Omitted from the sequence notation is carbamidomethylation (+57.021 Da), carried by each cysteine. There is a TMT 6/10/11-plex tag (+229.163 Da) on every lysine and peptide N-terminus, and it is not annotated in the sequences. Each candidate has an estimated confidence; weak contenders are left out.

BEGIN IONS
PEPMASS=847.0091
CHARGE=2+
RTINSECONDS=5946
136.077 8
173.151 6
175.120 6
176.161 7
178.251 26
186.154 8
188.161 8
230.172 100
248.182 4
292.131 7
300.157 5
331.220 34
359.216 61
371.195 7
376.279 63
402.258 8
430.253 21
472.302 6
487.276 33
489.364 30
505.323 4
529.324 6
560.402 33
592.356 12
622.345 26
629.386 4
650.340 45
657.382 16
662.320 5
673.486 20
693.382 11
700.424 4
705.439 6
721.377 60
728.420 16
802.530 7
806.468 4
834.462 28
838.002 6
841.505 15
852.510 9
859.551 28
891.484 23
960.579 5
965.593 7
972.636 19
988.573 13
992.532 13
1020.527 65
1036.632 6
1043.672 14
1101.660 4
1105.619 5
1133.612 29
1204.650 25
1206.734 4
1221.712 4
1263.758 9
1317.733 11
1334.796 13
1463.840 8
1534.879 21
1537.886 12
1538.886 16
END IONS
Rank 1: EAGYALGEIALK
Confidence in the match: 99%
PTMs: only the fixed ones | Elemental formula: C72[13C]8H131N15[15N]2O22 | Monoisotopic mass: 1691.9864 Da | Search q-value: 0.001 | Source protein: 4-hydroxy-3-methylbut-2-en-1-yl diphosphate synthase (flavodoxin) (ispG, B8FR29) | Taxon: Desulfitobacterium hafniense | Stretches of unproven order: none
Peak assignments: 136.077 -> imm. Y | 230.172 -> intact tag | 292.131 -> int AGY | 300.157 -> int LGE | 331.220 -> a1 | 359.216 -> b1 | 371.195 -> int ALGE | 376.279 -> y1 | 402.258 -> a2 | 430.253 -> b2 | 487.276 -> b3 | 489.364 -> y2 | 560.402 -> y3 | 622.345 -> a4 | 650.340 -> b4 | 673.486 -> y4 | 693.382 -> a5 | 721.377 -> b5 | 802.530 -> y5 | 806.468 -> a6 | 834.462 -> b6 | 838.002 -> prec-H2O^2 | 859.551 -> y6 | 891.484 -> b7 | 972.636 -> y7 | 992.532 -> a8 | 1020.527 -> b8 | 1043.672 -> y8 | 1105.619 -> a9 | 1133.612 -> b9 | 1204.650 -> b10 | 1206.734 -> y9 | 1263.758 -> y10 | 1317.733 -> b11 | 1334.796 -> y11

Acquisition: The sample material stems from Desulfitobacterium hafniense DCB-2. Experimental condition: strain: DCB-2; material: cells; extract: OFF-Gel peptide fraction; fraction: 02. Protease: trypsin. MS2 spectra: HCD, acquired on Orbitrap Fusion Lumos.